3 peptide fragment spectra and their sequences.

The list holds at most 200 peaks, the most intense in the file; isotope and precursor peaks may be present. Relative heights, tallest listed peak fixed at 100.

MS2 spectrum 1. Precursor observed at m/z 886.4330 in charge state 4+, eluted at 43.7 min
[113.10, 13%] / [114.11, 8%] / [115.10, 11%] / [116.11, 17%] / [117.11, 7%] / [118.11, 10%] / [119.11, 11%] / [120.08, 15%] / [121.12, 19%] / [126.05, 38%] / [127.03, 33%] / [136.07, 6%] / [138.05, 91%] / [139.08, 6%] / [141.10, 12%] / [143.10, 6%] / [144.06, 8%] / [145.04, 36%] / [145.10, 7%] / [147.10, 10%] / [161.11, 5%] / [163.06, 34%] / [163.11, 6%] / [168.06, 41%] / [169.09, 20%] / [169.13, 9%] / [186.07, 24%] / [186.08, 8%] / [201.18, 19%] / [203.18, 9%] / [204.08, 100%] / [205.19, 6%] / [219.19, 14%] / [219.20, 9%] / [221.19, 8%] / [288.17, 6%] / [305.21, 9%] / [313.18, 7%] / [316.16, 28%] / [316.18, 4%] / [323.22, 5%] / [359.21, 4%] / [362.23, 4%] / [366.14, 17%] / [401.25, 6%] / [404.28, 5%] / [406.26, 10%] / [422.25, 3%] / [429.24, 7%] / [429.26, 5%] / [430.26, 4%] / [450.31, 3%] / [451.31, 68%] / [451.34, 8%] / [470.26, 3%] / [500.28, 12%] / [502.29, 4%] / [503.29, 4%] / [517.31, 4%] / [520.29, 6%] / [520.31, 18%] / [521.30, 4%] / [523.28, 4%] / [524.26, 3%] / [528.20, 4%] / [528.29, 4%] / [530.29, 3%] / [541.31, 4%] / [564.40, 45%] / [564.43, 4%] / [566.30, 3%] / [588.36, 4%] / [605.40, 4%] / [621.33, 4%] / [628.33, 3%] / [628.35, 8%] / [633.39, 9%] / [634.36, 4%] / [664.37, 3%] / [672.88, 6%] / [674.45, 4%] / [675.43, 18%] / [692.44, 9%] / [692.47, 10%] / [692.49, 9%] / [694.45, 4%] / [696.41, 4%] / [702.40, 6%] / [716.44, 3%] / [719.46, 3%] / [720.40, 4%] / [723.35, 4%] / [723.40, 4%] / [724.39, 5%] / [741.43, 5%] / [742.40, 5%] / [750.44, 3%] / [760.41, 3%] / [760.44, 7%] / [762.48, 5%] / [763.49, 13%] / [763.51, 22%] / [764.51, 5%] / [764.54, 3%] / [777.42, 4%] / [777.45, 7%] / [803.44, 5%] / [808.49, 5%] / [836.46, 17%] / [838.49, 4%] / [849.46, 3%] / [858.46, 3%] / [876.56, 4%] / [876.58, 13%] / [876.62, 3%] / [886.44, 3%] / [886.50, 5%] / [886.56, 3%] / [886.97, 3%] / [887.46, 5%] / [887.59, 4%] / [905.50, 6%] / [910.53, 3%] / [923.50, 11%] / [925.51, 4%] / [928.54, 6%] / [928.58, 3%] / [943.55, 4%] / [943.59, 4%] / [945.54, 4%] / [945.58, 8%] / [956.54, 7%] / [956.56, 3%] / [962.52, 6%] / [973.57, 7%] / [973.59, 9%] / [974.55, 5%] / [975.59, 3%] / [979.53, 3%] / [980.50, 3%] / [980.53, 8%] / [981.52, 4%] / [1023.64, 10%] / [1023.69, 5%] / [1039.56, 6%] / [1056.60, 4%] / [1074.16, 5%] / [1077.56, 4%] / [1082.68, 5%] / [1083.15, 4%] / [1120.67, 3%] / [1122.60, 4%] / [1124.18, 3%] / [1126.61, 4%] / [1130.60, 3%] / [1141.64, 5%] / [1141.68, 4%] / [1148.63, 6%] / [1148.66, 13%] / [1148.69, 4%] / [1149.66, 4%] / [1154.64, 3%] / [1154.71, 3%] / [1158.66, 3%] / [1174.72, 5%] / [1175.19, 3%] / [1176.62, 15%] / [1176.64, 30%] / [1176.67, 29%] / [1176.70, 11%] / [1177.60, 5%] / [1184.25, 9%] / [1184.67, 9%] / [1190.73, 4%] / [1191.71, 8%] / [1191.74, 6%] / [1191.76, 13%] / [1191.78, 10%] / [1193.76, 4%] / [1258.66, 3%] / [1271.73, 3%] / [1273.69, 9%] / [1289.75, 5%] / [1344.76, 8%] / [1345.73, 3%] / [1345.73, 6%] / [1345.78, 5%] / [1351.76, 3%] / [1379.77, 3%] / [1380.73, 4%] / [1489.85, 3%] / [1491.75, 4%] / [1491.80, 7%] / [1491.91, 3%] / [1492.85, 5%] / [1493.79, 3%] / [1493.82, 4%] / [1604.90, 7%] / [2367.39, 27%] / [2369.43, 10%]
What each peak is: 113.10 [reporter], 114.11 [reporter], 115.10 [reporter], 116.11 [reporter], 117.11 [reporter], 118.11 [reporter], 119.11 [reporter], 121.12 [reporter], 144.06 [HexNAc fragment], 204.08 [HexNAc], 305.21 [intact tag], 366.14 [HexHexNAc], 406.26 [b_1], 451.31 [y_1], 520.31 [b_2], 564.40 [y_2], 628.35 [internal PAFLAQ], 633.39 [b_3], 674.45 [y_3-H2O], 675.43 [y_3-NH3], 692.47 [y_3], 702.40 [b_4-H2O], 724.39 [Y4⁴⁺], 763.51 [y_4], 764.51 [y_4 iso1], 777.45 [b_5], 876.58 [y_5], 956.54 [b_7-NH3], 973.57 [b_7], 1023.64 [y_6], 1141.64 [b_9], 1174.72 [y_8-NH3], 1191.74 [y_8], 2367.39 [Y1]
Sequence: (+304.21)-TNISGPVPAFLAQLK(+304.21), glycosylated (about 1378 Da of glycan, composition uncertain)
Reliability: probable

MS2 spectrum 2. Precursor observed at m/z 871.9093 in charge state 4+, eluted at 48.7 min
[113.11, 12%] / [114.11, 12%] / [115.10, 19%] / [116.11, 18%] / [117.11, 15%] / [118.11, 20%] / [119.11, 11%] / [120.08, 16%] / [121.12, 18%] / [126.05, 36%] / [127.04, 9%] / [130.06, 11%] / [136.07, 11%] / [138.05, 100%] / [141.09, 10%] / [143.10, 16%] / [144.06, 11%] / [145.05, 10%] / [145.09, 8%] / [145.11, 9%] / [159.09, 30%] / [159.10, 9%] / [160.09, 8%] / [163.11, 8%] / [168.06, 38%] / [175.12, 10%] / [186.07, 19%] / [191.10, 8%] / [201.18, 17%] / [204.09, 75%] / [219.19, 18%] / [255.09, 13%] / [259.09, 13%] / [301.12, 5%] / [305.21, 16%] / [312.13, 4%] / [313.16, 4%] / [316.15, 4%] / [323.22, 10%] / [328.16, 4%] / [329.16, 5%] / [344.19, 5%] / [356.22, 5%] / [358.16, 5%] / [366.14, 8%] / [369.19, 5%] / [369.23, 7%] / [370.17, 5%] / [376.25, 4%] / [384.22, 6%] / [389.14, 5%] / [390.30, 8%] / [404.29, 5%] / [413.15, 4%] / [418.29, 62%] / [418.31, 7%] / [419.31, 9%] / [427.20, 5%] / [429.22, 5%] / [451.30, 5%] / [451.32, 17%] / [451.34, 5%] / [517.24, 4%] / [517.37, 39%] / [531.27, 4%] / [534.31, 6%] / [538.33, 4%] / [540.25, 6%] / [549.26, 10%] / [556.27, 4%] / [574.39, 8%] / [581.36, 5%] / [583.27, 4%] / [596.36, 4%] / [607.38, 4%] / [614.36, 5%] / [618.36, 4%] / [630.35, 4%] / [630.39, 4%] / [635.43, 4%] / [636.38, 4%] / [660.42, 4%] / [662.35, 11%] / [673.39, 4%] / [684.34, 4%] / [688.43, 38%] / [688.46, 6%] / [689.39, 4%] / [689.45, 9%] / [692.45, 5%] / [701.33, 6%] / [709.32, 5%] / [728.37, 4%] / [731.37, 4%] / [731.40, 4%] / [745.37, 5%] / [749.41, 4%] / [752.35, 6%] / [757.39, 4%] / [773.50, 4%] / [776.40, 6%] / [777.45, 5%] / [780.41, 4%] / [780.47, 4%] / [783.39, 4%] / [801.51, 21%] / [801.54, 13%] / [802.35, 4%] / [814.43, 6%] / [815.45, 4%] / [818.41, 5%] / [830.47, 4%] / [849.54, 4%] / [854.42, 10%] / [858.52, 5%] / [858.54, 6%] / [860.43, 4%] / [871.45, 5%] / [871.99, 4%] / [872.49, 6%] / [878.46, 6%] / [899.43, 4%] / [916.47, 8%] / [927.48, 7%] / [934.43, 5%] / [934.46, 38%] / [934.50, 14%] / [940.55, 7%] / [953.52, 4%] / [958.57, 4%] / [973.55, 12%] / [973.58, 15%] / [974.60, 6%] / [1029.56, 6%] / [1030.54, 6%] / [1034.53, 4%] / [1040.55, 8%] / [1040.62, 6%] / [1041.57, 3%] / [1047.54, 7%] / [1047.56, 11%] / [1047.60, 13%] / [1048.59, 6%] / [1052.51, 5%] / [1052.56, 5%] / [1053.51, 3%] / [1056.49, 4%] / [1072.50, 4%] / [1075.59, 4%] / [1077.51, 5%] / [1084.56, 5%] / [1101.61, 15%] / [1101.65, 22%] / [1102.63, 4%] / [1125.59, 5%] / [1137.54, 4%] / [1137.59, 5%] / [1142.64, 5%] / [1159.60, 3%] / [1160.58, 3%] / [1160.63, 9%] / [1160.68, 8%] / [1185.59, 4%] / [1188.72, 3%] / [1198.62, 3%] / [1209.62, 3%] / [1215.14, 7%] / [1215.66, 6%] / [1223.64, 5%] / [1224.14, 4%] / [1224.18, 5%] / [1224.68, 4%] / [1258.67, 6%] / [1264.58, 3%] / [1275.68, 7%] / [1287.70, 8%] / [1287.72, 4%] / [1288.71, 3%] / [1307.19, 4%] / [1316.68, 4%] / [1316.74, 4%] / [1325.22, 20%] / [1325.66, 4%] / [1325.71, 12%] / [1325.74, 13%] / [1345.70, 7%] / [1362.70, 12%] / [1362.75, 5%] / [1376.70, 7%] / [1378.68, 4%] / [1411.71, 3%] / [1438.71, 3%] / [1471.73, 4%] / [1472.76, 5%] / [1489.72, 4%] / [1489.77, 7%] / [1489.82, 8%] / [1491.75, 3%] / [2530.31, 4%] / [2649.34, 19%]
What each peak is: 113.11 [reporter], 114.11 [reporter], 115.10 [reporter], 116.11 [reporter], 117.11 [reporter], 118.11 [reporter], 119.11 [reporter], 121.12 [reporter], 168.06 [HexNAc-2H2O], 175.12 [y_1], 186.07 [HexNAc-H2O], 204.09 [HexNAc], 301.12 [internal GDQ], 316.15 [internal SDI], 329.16 [y_3-NH3], 366.14 [HexHexNAc], 384.22 [internal VGNI], 390.30 [a_1], 418.29 [b_1], 517.37 [b_2], 574.39 [b_3], 688.43 [b_4], 801.51 [b_5], 858.54 [b_6], 973.58 [b_7], 1101.61 [b_8], 1223.64 [Y0²⁺], 1224.14 [Y0²⁺ iso1], 1287.70 [b_9], 1288.71 [b_9 iso1], 1345.70 [y_12], 1472.76 [b_11-NH3], 1489.77 [b_11], 2649.34 [Y1]
Sequence: (+304.21)-IVGNIGDQWSDILGTNIGNR with an N-glycan of about 1038 Da, composition not settled
Reliability: probable

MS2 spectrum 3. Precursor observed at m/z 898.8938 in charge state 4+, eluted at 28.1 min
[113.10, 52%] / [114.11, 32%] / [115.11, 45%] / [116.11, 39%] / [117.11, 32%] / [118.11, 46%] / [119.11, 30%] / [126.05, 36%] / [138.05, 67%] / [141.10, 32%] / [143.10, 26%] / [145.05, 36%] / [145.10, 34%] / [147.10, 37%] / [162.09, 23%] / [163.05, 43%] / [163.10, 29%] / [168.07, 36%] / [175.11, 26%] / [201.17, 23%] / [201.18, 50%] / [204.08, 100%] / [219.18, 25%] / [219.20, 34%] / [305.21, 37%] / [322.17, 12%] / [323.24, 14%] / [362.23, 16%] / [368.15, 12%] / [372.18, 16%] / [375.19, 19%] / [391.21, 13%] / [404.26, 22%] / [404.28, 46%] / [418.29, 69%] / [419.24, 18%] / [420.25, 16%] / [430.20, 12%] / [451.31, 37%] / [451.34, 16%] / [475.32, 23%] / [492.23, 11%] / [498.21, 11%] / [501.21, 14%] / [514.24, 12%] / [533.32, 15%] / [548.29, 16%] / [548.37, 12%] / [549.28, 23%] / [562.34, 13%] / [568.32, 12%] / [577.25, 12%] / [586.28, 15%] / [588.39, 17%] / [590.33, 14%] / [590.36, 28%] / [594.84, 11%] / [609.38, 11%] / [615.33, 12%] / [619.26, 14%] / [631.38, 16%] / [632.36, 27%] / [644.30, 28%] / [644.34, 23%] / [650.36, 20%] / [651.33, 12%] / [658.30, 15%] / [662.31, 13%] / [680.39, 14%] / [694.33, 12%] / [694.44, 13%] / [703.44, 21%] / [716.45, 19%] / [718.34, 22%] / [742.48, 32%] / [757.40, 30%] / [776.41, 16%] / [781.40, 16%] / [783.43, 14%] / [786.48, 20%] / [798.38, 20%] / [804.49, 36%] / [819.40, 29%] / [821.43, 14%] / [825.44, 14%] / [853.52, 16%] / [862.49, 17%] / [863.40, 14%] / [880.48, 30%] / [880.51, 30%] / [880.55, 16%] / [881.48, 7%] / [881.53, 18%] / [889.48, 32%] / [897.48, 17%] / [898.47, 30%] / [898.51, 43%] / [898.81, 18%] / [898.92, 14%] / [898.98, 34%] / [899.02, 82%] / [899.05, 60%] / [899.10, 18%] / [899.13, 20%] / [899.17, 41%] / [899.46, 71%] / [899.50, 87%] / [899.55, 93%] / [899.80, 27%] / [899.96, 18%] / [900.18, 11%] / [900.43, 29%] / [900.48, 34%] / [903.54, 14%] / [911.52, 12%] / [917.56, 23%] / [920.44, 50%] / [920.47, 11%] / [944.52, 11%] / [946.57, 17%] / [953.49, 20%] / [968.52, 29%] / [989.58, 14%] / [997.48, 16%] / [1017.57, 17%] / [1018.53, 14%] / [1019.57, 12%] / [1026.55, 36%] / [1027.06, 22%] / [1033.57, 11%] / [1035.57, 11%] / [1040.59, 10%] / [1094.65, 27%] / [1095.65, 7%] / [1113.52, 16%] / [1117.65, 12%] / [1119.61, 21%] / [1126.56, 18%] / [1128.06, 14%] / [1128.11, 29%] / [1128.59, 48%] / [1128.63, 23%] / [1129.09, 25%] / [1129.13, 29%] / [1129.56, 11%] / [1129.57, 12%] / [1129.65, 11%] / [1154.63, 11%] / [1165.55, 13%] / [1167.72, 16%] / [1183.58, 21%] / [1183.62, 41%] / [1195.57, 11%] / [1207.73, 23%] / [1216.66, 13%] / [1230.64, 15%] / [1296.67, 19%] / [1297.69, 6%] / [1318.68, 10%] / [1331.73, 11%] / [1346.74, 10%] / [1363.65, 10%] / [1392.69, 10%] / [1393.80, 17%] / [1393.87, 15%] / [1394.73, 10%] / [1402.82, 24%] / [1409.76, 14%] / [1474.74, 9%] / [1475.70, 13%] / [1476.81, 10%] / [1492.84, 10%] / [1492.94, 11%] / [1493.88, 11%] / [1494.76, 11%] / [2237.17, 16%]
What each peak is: 113.10 [reporter], 114.11 [reporter], 115.11 [reporter], 116.11 [reporter], 117.11 [reporter], 118.11 [reporter], 119.11 [reporter], 138.05 [HexNAc fragment], 168.07 [HexNAc-2H2O], 204.08 [HexNAc], 375.19 [y_3], 418.29 [b_1], 475.32 [b_2], 619.26 [y_5], 718.34 [y_6], 742.48 [b_5], 819.40 [y_7], 898.92 [prec⁴⁺], 920.44 [y_8], 1026.55 [Y0²⁺], 1128.11 [Y1²⁺]
Sequence: (+304.21)-IGPGIYNITTVEDAER, glycosylated (about 1540 Da of glycan, composition uncertain)
Reliability: probable

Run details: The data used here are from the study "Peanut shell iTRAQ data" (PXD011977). The sample comes from Arachis hypogaea. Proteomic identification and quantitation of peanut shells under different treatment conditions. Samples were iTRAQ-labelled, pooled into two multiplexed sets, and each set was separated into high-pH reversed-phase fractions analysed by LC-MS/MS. Digestion: trypsin. Measured on TripleTOF 5600.